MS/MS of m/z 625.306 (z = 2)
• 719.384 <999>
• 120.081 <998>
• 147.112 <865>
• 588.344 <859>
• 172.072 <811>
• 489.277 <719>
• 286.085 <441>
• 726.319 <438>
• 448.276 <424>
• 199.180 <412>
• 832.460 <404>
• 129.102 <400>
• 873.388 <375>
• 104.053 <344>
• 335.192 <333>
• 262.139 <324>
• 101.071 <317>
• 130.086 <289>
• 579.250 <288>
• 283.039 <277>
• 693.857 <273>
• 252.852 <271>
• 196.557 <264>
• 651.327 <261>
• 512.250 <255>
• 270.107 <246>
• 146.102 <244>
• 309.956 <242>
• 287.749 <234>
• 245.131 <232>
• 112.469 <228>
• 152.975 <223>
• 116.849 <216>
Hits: {"GNMDLMVSQVR": "high"}
Molecular formula: C50H88N16O17S2; Cleavages seen: 5 of 10; Neutral mass: 1248.597 Da
Peak annotations:
• 719.384 <999> (y6)
• 120.081 <998> (none)
• 147.112 <865> (none)
• 588.344 <859> (y5)
• 172.072 <811> (b2)
• 489.277 <719> (y4)
• 286.085 <441> (b3-17)
• 726.319 <438> (none)
• 448.276 <424> (none)
• 199.180 <412> (none)
• 832.460 <404> (y7)
• 129.102 <400> (none)
• 873.388 <375> (none)
• 104.053 <344> (Imm-M)
• 335.192 <333> (none)
• 262.139 <324> (none)
• 101.071 <317> (Imm-Q)
• 130.086 <289> (none)
• 579.250 <288> (none)
• 283.039 <277> (none)
• 693.857 <273> (none)
• 252.852 <271> (none)
• 196.557 <264> (none)
• 651.327 <261> (none)
• 512.250 <255> (none)
• 270.107 <246> (none)
• 146.102 <244> (none)
• 309.956 <242> (none)
• 287.749 <234> (none)
• 245.131 <232> (none)
• 112.469 <228> (none)
• 152.975 <223> (none)
• 116.849 <216> (none)

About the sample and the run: The sample analysed here came from Sparus aurata. Recorded for this sample: material: liver; trial: overcrowding; time: 54 days. The digesting enzyme was trypsin. Instrument used: Q Exactive.